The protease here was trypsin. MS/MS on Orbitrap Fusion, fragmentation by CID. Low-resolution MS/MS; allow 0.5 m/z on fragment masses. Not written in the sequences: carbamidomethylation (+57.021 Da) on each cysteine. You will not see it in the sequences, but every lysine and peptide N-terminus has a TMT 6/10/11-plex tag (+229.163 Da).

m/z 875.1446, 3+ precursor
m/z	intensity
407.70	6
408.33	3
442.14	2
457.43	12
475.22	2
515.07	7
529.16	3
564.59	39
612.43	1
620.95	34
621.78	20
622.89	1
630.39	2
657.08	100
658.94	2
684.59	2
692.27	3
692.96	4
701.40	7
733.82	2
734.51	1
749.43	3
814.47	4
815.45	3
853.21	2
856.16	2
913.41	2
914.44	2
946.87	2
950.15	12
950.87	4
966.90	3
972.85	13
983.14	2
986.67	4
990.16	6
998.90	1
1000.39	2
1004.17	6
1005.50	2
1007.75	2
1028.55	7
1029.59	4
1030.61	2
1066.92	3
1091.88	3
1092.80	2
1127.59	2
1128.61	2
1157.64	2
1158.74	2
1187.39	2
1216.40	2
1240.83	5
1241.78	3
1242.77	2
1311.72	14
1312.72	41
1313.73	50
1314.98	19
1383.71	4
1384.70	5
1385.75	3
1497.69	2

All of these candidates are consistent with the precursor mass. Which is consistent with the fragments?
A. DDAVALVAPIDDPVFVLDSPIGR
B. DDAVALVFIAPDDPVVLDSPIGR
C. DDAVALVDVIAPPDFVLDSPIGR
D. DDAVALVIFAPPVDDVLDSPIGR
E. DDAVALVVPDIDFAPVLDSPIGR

Best fit: C

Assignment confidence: very high
Peak annotations:
b7^2+ 457.43
b9^2+ 564.59
b10^2+ 620.95
b4 630.39
y12^2+ 657.08
b5 701.40
b6 814.47
b6 isotope 815.45
b8 1028.55
b8 isotope 1029.59
b9 1127.59
b10 1240.83
b10 isotope 1241.78
b11 1311.72
y12 1312.72
y13 1383.71